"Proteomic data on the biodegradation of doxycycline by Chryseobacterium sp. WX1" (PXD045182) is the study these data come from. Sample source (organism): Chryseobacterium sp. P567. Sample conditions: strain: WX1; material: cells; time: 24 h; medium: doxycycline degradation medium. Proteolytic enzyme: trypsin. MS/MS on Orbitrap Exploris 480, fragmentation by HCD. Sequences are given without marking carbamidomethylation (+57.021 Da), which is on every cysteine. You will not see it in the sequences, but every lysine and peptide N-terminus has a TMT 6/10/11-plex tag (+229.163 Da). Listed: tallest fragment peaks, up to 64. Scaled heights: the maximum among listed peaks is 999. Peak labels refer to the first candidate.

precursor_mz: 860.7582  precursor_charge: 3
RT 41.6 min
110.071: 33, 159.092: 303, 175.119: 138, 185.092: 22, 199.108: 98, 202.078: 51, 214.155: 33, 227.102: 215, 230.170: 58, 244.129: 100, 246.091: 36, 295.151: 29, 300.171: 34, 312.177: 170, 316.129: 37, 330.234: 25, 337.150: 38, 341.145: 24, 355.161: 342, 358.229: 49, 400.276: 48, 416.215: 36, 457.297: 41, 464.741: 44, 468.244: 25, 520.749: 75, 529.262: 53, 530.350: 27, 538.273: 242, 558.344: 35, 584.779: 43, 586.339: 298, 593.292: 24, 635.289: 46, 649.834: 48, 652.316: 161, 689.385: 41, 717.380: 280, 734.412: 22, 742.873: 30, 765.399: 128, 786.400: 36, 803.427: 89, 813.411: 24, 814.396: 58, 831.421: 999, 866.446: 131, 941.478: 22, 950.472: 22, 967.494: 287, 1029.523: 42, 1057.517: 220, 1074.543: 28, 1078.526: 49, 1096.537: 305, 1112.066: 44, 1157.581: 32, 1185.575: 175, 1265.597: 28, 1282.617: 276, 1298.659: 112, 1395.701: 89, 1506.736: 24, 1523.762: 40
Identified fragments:
y1+ +R: 175.119
y2+ +H: 312.177
y4+ +PE: 538.273
y5+ +N: 652.316
y6+ +L: 765.399
y7+ +T: 866.446
y8+ +T: 967.494
y9+ +E: 1096.537
y10+ +W: 1282.617
y11+ +L: 1395.701
y12+ +Q: 1523.762
b2+ +GL: 400.276
b3+ +G: 457.297
b4+ +E: 586.339
b5+ +M: 717.380
b6+ +N: 831.421
b8+ +PE: 1057.517
b9+ +Q: 1185.575
b10+ +L: 1298.659
y2-NH3+: 295.151
y5-NH3+: 635.289
y8-NH3+: 950.472
y9-H2O+: 1078.526
y10-NH3+: 1265.597
y12-NH3+: 1506.736
b6-H2O+: 813.411
b6-NH3+: 814.396
a4+: 558.344
a5+: 689.385
a6+: 803.427
a8+: 1029.523
a9+: 1157.581
int. PE-CO: 199.108
int. PE: 227.102
int. MN: 246.091
int. LW: 300.171
int. WE: 316.129
int. PEQ-H2O: 337.150
int. NPE: 341.145
int. PEQ: 355.161
int. PEQL: 468.244
immonium H: 110.071
immonium W: 159.092
intact tag: 230.170
Proposed peptide: GLGEMNPEQLWETTLNPEHR
Confidence: near certain
Error: -4.4 ppm | Bonds covered: 16 of 19 | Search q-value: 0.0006